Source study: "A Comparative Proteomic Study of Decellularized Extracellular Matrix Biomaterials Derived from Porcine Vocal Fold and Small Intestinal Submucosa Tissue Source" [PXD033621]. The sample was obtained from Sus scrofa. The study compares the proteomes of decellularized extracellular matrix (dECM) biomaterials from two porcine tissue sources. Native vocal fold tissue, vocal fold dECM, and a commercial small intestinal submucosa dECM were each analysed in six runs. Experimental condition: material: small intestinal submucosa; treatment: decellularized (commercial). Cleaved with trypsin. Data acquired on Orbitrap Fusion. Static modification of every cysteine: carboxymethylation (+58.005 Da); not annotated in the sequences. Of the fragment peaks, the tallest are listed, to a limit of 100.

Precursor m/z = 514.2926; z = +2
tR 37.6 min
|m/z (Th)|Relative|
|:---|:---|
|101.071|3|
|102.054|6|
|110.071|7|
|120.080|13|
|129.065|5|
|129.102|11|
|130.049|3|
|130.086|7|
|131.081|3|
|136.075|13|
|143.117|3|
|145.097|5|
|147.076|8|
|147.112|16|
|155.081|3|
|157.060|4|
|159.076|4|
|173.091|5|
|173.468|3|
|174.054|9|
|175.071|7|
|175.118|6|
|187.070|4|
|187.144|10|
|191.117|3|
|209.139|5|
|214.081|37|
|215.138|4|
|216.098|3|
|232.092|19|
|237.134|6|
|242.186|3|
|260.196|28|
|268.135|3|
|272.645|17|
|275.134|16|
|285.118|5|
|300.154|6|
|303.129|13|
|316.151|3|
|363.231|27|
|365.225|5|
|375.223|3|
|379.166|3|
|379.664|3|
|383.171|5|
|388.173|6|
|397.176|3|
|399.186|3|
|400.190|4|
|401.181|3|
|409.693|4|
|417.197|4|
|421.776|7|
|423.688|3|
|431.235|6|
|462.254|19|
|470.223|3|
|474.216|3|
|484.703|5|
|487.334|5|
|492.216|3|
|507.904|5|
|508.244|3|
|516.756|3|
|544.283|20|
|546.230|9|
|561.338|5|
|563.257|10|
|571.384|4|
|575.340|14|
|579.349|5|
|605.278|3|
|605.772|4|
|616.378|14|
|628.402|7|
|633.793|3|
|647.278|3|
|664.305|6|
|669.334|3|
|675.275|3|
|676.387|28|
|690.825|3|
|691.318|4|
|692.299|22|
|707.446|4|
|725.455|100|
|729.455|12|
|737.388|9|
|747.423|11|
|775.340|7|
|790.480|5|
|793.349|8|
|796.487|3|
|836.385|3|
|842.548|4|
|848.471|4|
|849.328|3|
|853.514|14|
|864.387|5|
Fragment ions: 147.112 = y1, 260.196 = y2, 571.384 = y5, 628.402 = y6, 725.455 = y7, 363.231 = y7++, 796.487 = y8, 853.514 = y9, 175.071 = b2, 232.092 = b3, 303.129 = b4, 129.102 = y1-H2O, 130.086 = y1-NH3, 242.186 = y2-H2O, 707.446 = y7-H2O, 157.060 = b2-H2O, 214.081 = b3-H2O, 285.118 = b4-H2O, 147.076 = a2, 275.134 = a4, 216.098 = int. SGA, 579.349 = int. PGPLTL
First choice: SSGAPGPLTLK
Assignment confidence: 99%
Other candidates: nothing close
Mods: none; Precursor error: -0.3 ppm; Explained intensity: 41%; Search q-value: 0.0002; Measured neutral mass: 1026.571 Da
Likely also present: QRDYETATLSDIK/3 at m/z 513.93, with 375.223 = y3, 400.190 = b3, 462.254 = y4, 563.257 = b4, 575.340 = y5, 676.387 = y6, 692.299 = b5, 747.423 = y7, 793.349 = b6, 848.471 = y8, 864.387 = b7